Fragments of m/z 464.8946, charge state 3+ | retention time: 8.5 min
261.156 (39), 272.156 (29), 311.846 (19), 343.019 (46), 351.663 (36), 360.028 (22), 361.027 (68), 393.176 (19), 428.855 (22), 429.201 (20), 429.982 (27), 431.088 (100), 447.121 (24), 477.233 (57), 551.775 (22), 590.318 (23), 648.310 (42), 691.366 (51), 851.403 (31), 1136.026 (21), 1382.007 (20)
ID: PGHHIC[Carbamidomethyl]TISEGGK (confidence 0.99)
Mods: carbamidomethylation on C6 | Monoisotopic mass: 1391.6616 Da | Matched intensity: 41% | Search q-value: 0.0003 | Protein: DNA-directed RNA polymerase subunit alpha (rpoA, Q1D748) | Protein positions: 133-145 | Neutral mass: 1391.662 Da | Specificity: one end was not made by the enzyme | Order not fixed by the main ion series: G2-H4, S9-E10, G11-K13
Identified fragments: y3 at 261.156; b6++ at 351.663; b4 at 429.201; y5 at 477.233; y6 at 590.318; y12++ at 648.310; y7 at 691.366; y8 at 851.403

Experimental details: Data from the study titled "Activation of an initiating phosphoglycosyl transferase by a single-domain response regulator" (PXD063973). The origin of the sample is Myxococcus xanthus DK 1622. Recorded for this sample: strain: DK1622 background; material: cells. Proteolysis: trypsin. Measured on Orbitrap Exploris 480 (HCD).